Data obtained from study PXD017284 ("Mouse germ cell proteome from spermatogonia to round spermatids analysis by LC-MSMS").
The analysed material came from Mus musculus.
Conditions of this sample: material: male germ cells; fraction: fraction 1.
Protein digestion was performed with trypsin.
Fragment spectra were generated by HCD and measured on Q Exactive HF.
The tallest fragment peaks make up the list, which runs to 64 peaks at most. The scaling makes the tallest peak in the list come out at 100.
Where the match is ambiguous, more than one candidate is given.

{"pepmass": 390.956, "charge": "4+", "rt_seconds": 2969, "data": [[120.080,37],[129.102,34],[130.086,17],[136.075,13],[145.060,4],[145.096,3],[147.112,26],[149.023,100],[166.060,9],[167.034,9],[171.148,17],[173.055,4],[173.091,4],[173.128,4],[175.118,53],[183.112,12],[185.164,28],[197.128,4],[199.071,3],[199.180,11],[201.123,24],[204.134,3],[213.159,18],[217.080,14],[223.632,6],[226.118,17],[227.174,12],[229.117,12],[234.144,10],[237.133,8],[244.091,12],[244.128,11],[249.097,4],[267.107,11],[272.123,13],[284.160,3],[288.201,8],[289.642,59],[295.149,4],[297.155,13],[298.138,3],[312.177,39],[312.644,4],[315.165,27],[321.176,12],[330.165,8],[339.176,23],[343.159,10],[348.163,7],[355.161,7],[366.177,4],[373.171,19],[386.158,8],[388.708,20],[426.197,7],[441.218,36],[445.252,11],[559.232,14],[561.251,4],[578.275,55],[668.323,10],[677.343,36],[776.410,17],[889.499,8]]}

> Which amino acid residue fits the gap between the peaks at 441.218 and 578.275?
Gap of 137.057 observed, consistent with residue mass 137.059 for histidine (H).

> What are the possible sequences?
AN(deam)GVTDLLVVHEHR [98%]

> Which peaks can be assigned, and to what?
175.12 is y1, 244.09 is b3, 272.12 is int. N(deam)GV, 289.64 is y4(2+), 295.15 is y2-NH3, 312.18 is y2, 315.17 is a4, 330.17 is y5-H2O(2+), 339.18 is y5(2+), 343.16 is b4, 348.16 is int. VHE-H2O, 366.18 is int. VHE, 373.17 is int. N(deam)GVT, 388.71 is y6(2+), 426.20 is b5-H2O, 441.22 is y3, 445.25 is y7(2+), 559.23 is b6, 561.25 is y4-NH3, 578.28 is y4, 677.34 is y5, 776.41 is y6, 889.50 is y7

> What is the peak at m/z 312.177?
The signal at m/z 312.177 corresponds to y2, namely the last 2 residues (HR), charge 1+.

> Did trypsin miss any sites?
Zero.

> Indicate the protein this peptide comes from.
U3 small nucleolar ribonucleoprotein protein IMP4 (Imp4, Q8VHZ7), residues 130 to 143.

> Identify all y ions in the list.
y1, y2, y3, y4, y5, y6 and y7.